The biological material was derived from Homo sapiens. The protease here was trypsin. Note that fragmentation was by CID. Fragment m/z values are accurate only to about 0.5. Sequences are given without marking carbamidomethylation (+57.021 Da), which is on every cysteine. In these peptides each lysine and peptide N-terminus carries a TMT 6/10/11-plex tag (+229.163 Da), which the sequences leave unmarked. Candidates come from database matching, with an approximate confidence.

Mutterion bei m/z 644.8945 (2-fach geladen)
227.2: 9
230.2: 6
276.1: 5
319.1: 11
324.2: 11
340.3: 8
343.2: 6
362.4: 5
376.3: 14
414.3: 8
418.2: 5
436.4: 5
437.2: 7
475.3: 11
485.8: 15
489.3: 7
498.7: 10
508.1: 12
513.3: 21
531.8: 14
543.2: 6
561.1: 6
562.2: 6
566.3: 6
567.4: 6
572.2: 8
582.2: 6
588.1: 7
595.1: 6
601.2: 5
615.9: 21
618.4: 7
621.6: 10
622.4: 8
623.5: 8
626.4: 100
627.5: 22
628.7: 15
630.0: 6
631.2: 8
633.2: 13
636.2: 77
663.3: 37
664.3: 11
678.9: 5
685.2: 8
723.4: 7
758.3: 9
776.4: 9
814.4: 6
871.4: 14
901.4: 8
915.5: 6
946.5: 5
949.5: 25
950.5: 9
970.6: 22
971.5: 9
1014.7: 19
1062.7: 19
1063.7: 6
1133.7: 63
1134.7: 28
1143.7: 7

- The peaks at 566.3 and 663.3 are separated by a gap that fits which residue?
  Taking the difference yields 97.0, in agreement with proline (P), residue mass 97.1.

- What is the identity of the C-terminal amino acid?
  That is histidine (H).

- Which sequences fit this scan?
  LAVLPPELAH, probability 0.99

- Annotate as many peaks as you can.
  626.4 [b4], 636.2 [p-H2O++], 1133.7 [b9], 663.3 [y6], 1134.7 [b9 isotope], 949.5 [b7], 627.5 [b4 isotope], 513.3 [b3], 1062.7 [b8], 664.3 [y6 isotope], 227.2 [y2], 950.5 [b7 isotope], 776.4 [y7], 758.3 [y7-H2O], 414.3 [b2], 340.3 [y3], 723.4 [b5], 1063.7 [b8 isotope], 566.3 [y5], 343.2 [b1], 946.5 [y9]